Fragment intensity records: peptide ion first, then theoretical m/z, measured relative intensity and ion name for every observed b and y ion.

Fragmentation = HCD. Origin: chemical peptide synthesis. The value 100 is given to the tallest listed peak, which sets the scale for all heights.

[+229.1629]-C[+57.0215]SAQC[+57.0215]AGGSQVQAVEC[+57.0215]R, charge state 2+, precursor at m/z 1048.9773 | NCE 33
• 175.119   25 "y1"
• 335.150   100 "y2"
• 390.201   75 "b1"
• 464.192   50 "y3"
• 477.233   50 "b2"
• 548.270   50 "b3"
• 563.261   25 "y4"
• 634.298   50 "y5"
• 676.329   75 "b4"
• 762.356   50 "y6"
• 836.359   50 "b5"
• 861.425   25 "y7"
• 907.396   50 "b6"
• 964.418   25 "b7"
• 1108.471   25 "b9"
• 1190.558   50 "y11"
• 1261.595   25 "y12"
• 1335.598   25 "b11"
• 1421.626   25 "y13"

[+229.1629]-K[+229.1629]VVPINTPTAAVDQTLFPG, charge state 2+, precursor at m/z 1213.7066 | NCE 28
• 173.092   13 "y2"
• 320.160   12 "y3"
• 587.428   5 "b1"
• 686.497   7 "b2"
• 704.950   5 "b9++"
• 740.469   18 "b10++"
• 775.987   51 "b11++"
• 785.565   46 "b3"
• 825.521   50 "b12++"
• 883.035   54 "b13++"
• 947.064   46 "b14++"
• 995.702   8 "b5"
• 997.588   90 "b15++"
• 1054.130   80 "b16++"
• 1109.745   8 "b6"
• 1127.664   100 "b17++"
• 1210.792   21 "b7"
• 1216.621   1 "y12"
• 1408.893   4 "b9"
• 1479.930   5 "b10"
• 1550.967   4 "b11"
• 1641.848   1 "y16"
• 1650.035   5 "b12"
• 1765.062   1 "b13"

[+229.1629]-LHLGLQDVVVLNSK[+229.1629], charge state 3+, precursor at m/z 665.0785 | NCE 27
• 325.713   2 "b4++"
• 345.721   2 "y4++"
• 376.276   10 "y1"
• 382.255   2 "b5++"
• 395.255   2 "y5++"
• 446.284   9 "b6++"
• 463.308   18 "y2"
• 480.313   2 "b2"
• 503.798   66 "b7++"
• 553.332   98 "b8++"
• 577.351   50 "y3"
• 593.397   2 "b3"
• 602.866   100 "b9++"
• 650.419   1 "b4"
• 652.400   45 "b10++"
• 690.435   29 "y4"
• 708.942   5 "b11++"
• 763.503   2 "b5"
• 765.964   2 "b12++"
• 789.503   18 "y5"
• 809.480   1 "b13++"
• 888.572   7 "y6"
• 1006.588   1 "b7"
• 1105.657   2 "b8"
• 1204.725   2 "b9"

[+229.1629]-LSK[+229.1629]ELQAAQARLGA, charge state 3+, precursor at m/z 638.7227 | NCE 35
• 147.076   11 "y2"
• 260.160   7 "y3"
• 343.254   39 "b1"
• 394.276   11 "b3++"
• 416.262   6 "y4"
• 430.286   11 "b2"
• 458.797   86 "b4++"
• 487.299   13 "y5"
• 515.339   60 "b5++"
• 579.368   100 "b6++"
• 614.887   63 "b7++"
• 650.405   62 "b8++"
• 686.394   34 "y7"
• 714.435   43 "b9++"
• 742.941   9 "y12++"
• 749.953   21 "b10++"
• 757.432   45 "y8"
• 786.457   53 "y13++"
• 885.490   31 "y9"
• 998.574   25 "y10"